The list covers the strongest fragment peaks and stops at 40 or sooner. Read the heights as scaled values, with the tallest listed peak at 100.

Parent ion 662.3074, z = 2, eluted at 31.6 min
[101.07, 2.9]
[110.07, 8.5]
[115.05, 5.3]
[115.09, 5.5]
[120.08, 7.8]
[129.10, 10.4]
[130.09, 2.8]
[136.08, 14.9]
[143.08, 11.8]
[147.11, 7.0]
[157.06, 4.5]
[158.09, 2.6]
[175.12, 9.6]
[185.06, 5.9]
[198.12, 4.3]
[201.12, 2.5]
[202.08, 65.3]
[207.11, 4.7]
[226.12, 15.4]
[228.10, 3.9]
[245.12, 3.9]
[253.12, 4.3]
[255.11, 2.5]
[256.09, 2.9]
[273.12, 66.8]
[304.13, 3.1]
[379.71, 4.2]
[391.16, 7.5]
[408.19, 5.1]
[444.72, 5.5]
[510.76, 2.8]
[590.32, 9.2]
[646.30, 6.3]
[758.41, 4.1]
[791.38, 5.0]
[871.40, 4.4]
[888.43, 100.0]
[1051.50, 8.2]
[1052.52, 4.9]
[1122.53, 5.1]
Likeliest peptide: SNAYPQPNNYR
Certainty: high, 99%
PTMs: none | Molecular formula: C57H82N18O19 | Calculated monoisotopic mass: 1322.6004 Da | Matched intensity: 73% | Cleavages seen: 5 of 10 | Observed mass: 1322.600 Da | Order not shown by the fragments: S1-N2, Q6-Y10
Matched peaks:
ion	m/z
y1	175.12
y6	791.38
y7	888.43
y7^2	444.72
y8	1051.50
y9	1122.53
b2	202.08
b3	273.12
y1-NH3	158.09
y5-NH3	646.30
y7-NH3	871.40
b2-NH3	185.06
b3-H2O	255.11
b3-NH3	256.09
a3	245.12
int. PQ-CO	198.12
int. PQ	226.12
Q immonium	101.07
Y immonium	136.08

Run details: Biological source: Drosophila melanogaster. Proteins were digested with trypsin. MS instrument: Q Exactive | fragmentation: HCD.